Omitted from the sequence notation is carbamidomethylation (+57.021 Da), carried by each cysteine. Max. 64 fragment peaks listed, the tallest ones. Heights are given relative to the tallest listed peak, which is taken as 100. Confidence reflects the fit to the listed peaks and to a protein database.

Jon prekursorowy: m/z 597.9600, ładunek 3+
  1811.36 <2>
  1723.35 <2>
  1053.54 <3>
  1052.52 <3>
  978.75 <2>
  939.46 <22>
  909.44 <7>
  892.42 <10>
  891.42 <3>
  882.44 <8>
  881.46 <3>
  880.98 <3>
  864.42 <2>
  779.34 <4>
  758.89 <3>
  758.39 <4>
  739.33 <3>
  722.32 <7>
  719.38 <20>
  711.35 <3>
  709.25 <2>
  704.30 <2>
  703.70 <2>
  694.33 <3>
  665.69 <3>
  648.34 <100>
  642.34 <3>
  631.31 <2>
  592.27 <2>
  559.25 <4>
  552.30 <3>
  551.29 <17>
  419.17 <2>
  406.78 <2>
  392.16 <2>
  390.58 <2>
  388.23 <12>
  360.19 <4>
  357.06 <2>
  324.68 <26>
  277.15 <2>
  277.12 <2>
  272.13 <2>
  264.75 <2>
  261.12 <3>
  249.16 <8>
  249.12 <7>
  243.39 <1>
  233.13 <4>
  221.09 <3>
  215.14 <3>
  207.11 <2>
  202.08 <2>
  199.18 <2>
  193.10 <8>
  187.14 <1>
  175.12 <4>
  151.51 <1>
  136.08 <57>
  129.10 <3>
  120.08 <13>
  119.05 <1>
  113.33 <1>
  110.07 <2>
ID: YLNSGGFIGYAPYVNR selected as M+1
How sure: strong, 85%
Lower-ranked matches: nothing close
Modified residues: none
Calculated monoisotopic mass: 1789.8788 Da
Intensity explained: 79%
Measured neutral mass: 1790.858 Da (M+1 peak)
Residues whose order the peaks leave open: Y1-L2, N3-G6, V14-N15
Ions assigned: 648.34 (y5); 136.08 (imm. Y); 324.68 (y5 2+); 939.46 (y8); 719.38 (y6); 551.29 (y4); 120.08 (imm. F); 388.23 (y3); 892.42 (b9-NH3); 249.16 (a2); 882.44 (y7); 193.10 (internal GY-CO); 909.44 (b9); 722.32 (b7-NH3); 233.13 (internal PY-CO); 175.12 (y1); 360.19 (y6 2+); 891.42 (b9-H2O); 221.09 (internal GY); 261.12 (internal PY); 739.33 (b7); 631.31 (y5-NH3); 277.15 (b2); 202.08 (internal NS); 592.27 (b6); 272.13 (y2-NH3)

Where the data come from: Sample organism: Homo sapiens. The sample was digested using trypsin. The data were collected using HCD fragmentation.